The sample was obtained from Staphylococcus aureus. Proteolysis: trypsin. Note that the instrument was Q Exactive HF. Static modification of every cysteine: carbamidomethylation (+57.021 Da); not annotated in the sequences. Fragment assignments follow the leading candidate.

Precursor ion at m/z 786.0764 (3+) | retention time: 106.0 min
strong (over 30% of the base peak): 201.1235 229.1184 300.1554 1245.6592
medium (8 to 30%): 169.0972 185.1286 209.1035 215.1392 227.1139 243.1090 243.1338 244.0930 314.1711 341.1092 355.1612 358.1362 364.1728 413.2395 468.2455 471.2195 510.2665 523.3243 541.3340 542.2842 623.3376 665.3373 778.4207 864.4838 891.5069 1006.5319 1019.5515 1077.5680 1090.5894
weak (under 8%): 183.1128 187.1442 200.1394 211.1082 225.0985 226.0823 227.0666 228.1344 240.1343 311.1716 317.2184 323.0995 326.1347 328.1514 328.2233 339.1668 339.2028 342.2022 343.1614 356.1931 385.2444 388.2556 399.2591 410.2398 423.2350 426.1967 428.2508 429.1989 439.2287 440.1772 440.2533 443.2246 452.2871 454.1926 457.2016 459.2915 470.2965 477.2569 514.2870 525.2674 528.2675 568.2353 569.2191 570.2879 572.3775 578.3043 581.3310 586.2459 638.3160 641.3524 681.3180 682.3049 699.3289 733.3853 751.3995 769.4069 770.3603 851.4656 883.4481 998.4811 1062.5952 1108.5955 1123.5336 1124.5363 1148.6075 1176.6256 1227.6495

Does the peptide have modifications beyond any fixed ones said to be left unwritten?
None.

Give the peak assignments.
y2	227.1139
y3	364.1728
y4	477.2569
y5	578.3043
y6	665.3373
y7	778.4207
y8	891.5069
y9	1006.5319
y10	1077.5680
y11	1148.6075
y12	1245.6592
y12++	623.3376
b2	229.1184
b3	300.1554
b4	413.2395
b5	542.2842
b6	641.3524
b9	998.4811
y2-H2O	209.1035
y12-H2O	1227.6495
b2-H2O	211.1082
a2	201.1235
a4	385.2444
a5	514.2870
internal-PA	169.0972
internal-IA	185.1286
internal-TI-CO	187.1442
internal-NI-CO	200.1394
internal-TI	215.1392
internal-NI	228.1344
internal-PAA	240.1343
internal-QN	243.1090
internal-LE	243.1338
internal-DQ	244.0930
internal-ALE	314.1711
internal-LEV	342.2022
internal-VDQ	343.1614
internal-PAAD	355.1612
internal-QNI	356.1931
internal-DQN	358.1362
internal-TIHA	423.2350
internal-STIH	439.2287
internal-VDQN	457.2016
internal-PAADL	468.2455
internal-DQNI	471.2195
internal-PAADLL	581.3310

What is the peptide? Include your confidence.
#1 DIALEVDQNIPAADLLSTIHAH, probability 99%

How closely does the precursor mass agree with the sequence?
Expected m/z 786.0763; deviation +0.1 ppm.

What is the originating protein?
Phenylalanine--tRNA ligase beta subunit (pheT, Q9AGR3), residues 716 to 737; the same sequence is also encoded elsewhere (other genes: 3).

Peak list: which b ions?
b2, b3, b4, b5, b6 and b9.